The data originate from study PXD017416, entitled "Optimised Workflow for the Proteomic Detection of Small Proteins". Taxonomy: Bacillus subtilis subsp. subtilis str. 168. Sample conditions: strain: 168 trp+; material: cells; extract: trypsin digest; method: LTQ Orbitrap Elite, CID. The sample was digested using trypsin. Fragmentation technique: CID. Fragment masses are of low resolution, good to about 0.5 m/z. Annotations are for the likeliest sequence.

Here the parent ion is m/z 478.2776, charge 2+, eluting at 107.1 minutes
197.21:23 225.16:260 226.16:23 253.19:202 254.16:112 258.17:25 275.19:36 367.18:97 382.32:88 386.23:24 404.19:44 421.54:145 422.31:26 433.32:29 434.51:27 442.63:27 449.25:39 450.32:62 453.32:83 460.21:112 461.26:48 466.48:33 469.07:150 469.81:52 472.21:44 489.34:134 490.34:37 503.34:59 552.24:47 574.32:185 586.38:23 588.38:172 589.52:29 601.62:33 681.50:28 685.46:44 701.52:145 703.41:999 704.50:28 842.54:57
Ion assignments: nothing assigned
Best hit: none found
Observed mass: 954.541 Da